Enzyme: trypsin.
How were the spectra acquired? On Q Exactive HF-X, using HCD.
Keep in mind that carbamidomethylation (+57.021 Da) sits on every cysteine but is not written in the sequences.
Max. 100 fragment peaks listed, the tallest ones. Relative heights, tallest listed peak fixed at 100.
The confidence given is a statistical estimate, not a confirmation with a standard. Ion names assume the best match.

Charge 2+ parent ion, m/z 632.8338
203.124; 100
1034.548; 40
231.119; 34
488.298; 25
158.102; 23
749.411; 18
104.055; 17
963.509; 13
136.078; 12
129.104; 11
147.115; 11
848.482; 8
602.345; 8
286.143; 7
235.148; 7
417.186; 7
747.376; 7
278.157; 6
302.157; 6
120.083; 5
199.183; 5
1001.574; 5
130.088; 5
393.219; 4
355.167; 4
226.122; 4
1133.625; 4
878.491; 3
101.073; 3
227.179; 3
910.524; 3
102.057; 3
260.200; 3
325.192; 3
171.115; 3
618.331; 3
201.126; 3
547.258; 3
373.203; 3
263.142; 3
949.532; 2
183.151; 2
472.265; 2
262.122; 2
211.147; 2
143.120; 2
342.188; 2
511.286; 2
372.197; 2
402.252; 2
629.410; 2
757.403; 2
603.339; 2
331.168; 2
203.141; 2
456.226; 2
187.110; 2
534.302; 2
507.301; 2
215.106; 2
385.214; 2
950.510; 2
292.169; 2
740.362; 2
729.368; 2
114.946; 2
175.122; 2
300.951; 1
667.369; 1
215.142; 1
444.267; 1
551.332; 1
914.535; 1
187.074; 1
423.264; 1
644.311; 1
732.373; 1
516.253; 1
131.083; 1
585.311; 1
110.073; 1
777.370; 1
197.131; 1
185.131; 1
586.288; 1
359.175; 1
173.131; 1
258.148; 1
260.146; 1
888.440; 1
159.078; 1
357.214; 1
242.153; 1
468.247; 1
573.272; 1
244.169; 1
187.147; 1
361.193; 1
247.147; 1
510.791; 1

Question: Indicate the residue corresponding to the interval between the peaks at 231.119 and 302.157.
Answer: It works out to 71.038, which fits alanine (A) (residue mass 71.037).

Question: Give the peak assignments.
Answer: 147.115 (y1) | 278.157 (y2) | 488.298 (y4) | 602.345 (y5) | 749.411 (y6) | 848.482 (y7) | 963.509 (y8) | 1034.548 (y9) | 1133.625 (y10) | 231.119 (b2) | 302.157 (b3) | 417.186 (b4) | 516.253 (b5) | 777.370 (b7) | 129.104 (y1-H2O) | 130.088 (y1-NH3) | 260.146 (y2-H2O) | 585.311 (y5-NH3) | 203.124 (a2) | 143.120 (int(VA-CO)) | 159.078 (int(AD-CO)) | 171.115 (int(VA)) | 183.151 (int(PI-CO)) | 187.074 (int(AD)) | 187.110 (int(DV-CO)) | 211.147 (int(PI)) | 215.106 (int(DV)) | 247.147 (int(VF)) | 262.122 (int(FN)) | 286.143 (int(VAD)) | 325.192 (int(NPI)) | 342.188 (int(PIM)) | 359.175 (int(FNP)) | 361.193 (int(VFN)) | 385.214 (int(VADV)) | 472.265 (int(FNPI)) | 104.055 (imm(M)) | 120.083 (imm(F))

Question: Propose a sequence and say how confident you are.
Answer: MVADVFNPIMK - very high